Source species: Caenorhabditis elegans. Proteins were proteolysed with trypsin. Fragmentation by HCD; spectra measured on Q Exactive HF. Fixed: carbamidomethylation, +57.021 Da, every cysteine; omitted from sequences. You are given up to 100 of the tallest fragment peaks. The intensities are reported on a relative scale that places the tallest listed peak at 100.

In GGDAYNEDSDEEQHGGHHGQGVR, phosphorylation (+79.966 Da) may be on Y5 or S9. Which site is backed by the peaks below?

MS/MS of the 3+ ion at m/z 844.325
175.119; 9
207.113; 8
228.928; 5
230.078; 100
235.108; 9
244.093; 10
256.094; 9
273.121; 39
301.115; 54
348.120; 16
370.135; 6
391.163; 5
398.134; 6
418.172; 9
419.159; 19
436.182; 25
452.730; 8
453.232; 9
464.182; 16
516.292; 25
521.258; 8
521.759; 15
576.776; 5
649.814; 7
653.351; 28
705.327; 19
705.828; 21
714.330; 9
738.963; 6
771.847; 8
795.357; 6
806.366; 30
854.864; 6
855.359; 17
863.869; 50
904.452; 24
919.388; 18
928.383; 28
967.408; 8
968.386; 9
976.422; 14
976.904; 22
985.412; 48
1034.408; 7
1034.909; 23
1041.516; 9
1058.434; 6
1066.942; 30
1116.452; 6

Result: site S9, GGDAYNEDS(ph)DEEQHGGHHGQGVR. Checked against b5 at 464.182 and y18++ at 1034.408: S9 fits, no fit for Y5.

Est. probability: 99%
Assigned peaks: 175.119 = y1 +R | 516.292 = y5 | 653.351 = y6 +H | 904.452 = y9 +GGH | 452.730 = y9++ | 1041.516 = y10 +H | 521.258 = y10++ | 649.814 = y12++ +EQ | 714.330 = y13++ +E | 771.847 = y14++ +D | 1034.408 = y18++ | 230.078 = b3 +GGD | 301.115 = b4 +A | 464.182 = b5 +Y | 576.776 = y11-NH3++ | 705.327 = y13-H2O++ | 705.828 = y13-NH3++ | 806.366 = y15-H3PO4++ | 863.869 = y16-H3PO4++ | 928.383 = y17-H3PO4++ | 968.386 = y17-H2O++ | 985.412 = y18-H3PO4++ | 1066.942 = y19-H3PO4++ | 273.121 = a4 | 436.182 = a5 | 207.113 = internal AY-CO | 235.108 = internal AY | 244.093 = internal NE | 453.232 = y9++ iso1